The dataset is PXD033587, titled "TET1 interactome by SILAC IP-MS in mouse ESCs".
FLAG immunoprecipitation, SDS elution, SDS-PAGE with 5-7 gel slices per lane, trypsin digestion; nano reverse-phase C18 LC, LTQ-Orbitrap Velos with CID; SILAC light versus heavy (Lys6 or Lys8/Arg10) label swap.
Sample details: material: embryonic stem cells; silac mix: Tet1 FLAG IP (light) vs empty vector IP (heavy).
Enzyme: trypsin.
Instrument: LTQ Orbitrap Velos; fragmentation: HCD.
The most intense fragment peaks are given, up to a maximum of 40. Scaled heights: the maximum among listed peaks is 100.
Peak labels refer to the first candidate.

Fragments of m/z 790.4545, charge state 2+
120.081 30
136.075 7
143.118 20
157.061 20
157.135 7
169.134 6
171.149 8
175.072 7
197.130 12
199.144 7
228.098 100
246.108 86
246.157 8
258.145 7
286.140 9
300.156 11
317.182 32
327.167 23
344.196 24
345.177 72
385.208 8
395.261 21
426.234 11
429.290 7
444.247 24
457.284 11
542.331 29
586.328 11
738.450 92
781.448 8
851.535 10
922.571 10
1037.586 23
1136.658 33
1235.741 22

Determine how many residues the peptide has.
15 residues long.

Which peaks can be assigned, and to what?
- y(3) +LEK[Label:13C(6)], 395.261
- y(4) +F, 542.331
- y(6) +PV, 738.450
- y(7) +I, 851.535
- y(8) +A, 922.571
- y(9) +D, 1037.586
- y(10) +V, 1136.658
- y(11) +V, 1235.741
- b(2) +SS, 175.072
- b(3) +A, 246.108
- b(4) +V, 345.177
- b(5) +V, 444.247
- b(2)-H2O, 157.061
- b(3)-H2O, 228.098
- b(4)-H2O, 327.167
- b(5)-H2O, 426.234
- a(4), 317.182
- precursor-H2O(2+), 781.448
- int PV-CO, 169.134
- int VV-CO, 171.149
- int PV, 197.130
- int VV, 199.144
- int SAV, 258.145
- int VDA, 286.140
- int DAI, 300.156
- int PVF, 344.196
- int VVDA, 385.208
- int IPVF, 457.284
- int PVFLE, 586.328
- immonium F, 120.081

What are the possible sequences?
SSAVVVDAIPVFLEK[Label:13C(6)]
Certainty: almost certain, 99%
Runners-up: none close

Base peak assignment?
m/z 228.098 is identified as b(3)-H2O, representing the first 3 residues (SSA), charge 1+ after loss of water.

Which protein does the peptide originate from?
E3 ubiquitin-protein ligase TRIP12 (Trip12, G5E870), residues 521 to 535.

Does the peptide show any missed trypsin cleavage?
No site was missed.

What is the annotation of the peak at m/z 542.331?
The signal at m/z 542.331 corresponds to y(4), namely the last 4 residues (FLEK), charge 1+.